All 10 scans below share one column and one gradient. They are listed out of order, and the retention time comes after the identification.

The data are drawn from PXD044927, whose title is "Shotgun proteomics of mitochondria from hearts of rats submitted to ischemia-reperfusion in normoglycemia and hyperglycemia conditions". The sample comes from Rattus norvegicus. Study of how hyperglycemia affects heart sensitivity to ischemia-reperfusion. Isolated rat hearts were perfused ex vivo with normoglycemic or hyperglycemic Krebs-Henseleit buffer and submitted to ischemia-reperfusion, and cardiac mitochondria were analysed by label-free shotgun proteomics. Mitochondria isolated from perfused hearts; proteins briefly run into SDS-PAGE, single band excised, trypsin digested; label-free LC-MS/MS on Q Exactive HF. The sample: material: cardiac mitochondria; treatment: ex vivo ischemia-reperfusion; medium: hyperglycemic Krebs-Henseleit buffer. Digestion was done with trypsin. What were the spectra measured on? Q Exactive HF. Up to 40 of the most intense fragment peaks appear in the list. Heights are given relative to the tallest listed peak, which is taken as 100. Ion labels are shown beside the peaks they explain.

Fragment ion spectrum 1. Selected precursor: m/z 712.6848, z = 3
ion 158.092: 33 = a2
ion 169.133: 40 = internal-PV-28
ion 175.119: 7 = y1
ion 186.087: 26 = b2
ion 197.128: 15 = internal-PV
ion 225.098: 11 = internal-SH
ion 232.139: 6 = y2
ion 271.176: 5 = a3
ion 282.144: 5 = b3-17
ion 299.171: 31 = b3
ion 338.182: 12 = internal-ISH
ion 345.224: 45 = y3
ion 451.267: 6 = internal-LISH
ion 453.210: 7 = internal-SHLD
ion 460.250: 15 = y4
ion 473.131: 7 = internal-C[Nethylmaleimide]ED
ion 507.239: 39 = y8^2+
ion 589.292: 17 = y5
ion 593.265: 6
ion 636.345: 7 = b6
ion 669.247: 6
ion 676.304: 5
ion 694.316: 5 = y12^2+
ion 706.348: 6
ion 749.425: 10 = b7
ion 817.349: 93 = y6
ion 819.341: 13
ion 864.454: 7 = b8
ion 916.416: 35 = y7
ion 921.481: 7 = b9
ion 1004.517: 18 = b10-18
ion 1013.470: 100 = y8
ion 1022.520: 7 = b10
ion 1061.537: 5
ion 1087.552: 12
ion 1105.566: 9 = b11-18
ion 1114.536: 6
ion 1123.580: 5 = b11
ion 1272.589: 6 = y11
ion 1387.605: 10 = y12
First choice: NALISHLDGTTPVC[Nethylmaleimide]EDIGR
Probability: 99%
RT (min): 63.0

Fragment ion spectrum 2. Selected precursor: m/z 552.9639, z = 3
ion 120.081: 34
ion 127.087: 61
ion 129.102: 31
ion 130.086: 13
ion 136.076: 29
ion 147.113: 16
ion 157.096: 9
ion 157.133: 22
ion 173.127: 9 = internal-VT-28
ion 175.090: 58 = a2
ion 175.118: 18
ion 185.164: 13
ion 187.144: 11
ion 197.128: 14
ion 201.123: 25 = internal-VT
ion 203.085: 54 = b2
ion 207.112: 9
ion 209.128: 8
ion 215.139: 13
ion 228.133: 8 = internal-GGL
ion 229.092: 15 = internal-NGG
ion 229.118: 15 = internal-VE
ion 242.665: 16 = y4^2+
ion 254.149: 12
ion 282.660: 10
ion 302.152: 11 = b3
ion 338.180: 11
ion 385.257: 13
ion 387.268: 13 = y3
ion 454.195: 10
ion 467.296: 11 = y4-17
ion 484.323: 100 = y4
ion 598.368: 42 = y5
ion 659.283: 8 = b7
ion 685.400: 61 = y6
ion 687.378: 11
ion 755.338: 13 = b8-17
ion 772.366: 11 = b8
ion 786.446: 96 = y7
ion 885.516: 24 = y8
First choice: AMVENGGLVTSNPLRV
Probability: 99%
RT (min): 62.1

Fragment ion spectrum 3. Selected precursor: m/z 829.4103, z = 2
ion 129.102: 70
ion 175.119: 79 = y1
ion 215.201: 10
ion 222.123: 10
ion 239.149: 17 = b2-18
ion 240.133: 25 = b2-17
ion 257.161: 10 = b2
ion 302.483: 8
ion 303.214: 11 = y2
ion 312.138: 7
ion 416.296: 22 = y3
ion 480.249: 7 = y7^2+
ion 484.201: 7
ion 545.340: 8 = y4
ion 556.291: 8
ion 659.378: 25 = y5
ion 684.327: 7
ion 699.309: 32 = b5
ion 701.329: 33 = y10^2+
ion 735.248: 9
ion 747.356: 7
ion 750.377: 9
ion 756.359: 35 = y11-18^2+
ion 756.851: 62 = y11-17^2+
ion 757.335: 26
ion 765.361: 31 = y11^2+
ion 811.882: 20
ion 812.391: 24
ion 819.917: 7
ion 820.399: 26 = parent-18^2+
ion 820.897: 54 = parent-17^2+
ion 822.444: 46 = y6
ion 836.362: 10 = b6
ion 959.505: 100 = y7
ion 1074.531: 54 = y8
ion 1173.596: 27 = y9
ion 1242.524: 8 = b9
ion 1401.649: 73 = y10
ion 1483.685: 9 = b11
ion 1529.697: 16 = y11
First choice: KQC[Nethylmaleimide]VDHYNEIKR
Probability: 99%
RT (min): 13.1

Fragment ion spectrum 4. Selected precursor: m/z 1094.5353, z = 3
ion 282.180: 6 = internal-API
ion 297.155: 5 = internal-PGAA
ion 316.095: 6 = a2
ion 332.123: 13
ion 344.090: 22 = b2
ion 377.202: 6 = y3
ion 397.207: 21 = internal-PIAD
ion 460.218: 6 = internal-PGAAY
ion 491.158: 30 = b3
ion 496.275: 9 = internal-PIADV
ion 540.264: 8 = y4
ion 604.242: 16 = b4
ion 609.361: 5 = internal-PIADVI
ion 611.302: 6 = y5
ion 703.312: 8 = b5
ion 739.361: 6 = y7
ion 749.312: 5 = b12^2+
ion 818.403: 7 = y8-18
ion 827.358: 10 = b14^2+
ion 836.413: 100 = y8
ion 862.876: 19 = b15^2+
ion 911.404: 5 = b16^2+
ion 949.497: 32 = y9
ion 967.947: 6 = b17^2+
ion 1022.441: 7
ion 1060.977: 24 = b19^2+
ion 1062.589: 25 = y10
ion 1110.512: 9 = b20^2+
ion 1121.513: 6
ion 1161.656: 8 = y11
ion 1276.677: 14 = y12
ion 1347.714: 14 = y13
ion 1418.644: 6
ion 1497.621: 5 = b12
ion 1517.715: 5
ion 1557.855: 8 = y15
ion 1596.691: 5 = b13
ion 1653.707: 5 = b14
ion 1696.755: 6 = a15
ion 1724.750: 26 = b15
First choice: DC[Nethylmaleimide]FIVYQGHHGDVGAPIADVILPGAAYTEK
Probability: 99%
RT (min): 80.7

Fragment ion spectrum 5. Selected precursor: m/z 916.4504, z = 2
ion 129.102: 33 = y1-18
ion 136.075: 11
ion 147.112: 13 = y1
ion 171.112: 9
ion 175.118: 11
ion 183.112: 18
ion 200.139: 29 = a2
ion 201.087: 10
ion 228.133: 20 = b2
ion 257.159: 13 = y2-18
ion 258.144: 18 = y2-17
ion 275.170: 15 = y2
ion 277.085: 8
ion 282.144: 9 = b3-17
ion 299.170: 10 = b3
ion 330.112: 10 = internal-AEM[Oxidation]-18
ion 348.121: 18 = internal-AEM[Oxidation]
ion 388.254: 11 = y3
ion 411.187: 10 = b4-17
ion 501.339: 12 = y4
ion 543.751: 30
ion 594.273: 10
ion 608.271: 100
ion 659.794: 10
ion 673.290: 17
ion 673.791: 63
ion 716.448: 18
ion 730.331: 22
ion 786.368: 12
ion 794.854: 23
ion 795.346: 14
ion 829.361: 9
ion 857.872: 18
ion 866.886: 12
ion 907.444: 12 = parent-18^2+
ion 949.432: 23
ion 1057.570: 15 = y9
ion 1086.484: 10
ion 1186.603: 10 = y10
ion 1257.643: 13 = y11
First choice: QVAEM[Oxidation]AEC[Nethylmaleimide]IGSALIQK
Probability: 99%
RT (min): 66.3

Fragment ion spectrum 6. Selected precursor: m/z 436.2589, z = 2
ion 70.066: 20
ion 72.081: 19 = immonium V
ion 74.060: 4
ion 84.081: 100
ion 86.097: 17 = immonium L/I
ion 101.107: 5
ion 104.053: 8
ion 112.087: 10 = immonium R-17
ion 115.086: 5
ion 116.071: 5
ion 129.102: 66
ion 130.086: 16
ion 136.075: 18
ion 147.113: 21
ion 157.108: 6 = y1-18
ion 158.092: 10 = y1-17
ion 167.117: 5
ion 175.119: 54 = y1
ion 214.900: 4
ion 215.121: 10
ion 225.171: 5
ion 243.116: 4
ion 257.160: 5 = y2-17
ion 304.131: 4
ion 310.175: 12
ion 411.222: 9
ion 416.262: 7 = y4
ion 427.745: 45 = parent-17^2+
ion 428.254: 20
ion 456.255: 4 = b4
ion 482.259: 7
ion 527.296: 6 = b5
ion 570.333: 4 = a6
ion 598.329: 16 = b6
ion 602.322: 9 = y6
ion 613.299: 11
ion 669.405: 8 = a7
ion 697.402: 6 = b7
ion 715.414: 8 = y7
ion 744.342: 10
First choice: RLGEAAVR
Probability: 99%
RT (min): 9.1

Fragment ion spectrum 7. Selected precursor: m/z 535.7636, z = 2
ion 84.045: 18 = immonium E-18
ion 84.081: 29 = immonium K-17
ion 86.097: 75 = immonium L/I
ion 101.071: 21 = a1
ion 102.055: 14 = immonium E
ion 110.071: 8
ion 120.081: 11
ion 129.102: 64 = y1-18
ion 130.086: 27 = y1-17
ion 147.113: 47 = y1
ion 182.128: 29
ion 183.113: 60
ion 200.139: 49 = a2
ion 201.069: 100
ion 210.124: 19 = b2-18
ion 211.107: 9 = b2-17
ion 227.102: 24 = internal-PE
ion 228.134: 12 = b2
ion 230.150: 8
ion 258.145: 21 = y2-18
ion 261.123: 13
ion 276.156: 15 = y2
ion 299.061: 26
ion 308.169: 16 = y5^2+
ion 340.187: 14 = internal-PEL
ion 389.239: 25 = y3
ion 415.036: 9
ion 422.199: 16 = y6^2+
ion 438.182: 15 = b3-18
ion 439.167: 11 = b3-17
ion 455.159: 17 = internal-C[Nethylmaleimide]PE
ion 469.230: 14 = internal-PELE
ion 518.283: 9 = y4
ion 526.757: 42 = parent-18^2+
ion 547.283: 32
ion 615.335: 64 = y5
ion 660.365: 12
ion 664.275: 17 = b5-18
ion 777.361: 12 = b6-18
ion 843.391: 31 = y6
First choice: QVC[Nethylmaleimide]PELEK
Probability: 99%
RT (min): 37.1

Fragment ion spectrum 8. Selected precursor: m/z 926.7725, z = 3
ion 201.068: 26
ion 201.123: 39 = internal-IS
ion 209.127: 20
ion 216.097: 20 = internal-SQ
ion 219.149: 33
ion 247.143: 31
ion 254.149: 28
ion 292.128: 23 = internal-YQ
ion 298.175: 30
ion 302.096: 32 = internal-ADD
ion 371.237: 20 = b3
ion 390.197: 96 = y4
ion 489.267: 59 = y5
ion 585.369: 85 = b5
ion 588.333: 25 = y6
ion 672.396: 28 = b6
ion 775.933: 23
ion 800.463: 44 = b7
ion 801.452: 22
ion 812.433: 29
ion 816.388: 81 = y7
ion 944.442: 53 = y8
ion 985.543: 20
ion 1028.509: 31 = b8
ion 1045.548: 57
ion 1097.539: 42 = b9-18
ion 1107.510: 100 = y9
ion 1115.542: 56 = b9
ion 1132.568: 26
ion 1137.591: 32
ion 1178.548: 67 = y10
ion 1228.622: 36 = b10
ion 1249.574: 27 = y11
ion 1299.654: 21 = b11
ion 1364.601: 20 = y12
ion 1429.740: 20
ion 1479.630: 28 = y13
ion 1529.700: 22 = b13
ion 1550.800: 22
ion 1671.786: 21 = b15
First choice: RTLTISQC[Nethylmaleimide]SLADDAAYQC[Nethylmaleimide]VVGGEK
Probability: 99%
RT (min): 73.7

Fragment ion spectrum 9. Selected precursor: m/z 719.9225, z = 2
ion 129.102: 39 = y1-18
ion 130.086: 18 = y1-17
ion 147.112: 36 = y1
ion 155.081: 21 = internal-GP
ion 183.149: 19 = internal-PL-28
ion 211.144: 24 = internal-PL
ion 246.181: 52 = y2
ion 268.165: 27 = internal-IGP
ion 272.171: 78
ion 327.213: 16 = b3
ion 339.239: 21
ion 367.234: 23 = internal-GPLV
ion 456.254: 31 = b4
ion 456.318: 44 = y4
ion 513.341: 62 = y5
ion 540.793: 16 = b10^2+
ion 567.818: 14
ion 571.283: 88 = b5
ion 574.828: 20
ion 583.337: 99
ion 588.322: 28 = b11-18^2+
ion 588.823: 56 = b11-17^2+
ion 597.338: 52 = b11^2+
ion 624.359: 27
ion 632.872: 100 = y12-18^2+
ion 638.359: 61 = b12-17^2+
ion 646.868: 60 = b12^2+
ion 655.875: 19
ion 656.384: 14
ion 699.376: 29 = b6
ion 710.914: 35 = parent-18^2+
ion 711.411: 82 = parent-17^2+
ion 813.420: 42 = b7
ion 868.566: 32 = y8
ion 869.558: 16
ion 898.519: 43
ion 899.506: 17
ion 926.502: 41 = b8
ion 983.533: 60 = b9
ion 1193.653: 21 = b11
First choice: RAVEDKNIGPLVK
Probability: 99%
RT (min): 19.8

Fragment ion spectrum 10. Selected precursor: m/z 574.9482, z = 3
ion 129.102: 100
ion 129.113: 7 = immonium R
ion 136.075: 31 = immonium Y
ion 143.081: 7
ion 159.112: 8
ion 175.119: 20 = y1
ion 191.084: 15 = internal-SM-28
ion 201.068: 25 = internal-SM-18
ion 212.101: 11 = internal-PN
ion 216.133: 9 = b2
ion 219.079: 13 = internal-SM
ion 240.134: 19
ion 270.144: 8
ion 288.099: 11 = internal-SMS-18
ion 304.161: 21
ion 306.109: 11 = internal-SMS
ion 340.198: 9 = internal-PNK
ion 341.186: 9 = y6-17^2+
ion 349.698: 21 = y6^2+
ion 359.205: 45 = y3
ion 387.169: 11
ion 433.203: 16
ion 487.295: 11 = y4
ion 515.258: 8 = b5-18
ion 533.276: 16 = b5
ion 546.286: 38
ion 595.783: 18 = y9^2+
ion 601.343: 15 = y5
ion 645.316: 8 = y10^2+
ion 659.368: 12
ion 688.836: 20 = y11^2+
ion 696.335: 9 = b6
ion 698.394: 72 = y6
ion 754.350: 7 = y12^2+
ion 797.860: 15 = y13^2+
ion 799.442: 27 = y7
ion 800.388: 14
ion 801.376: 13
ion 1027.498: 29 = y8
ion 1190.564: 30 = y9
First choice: KSMSVYC[Nethylmaleimide]TPNKPSR
Probability: 99%
RT (min): 20.9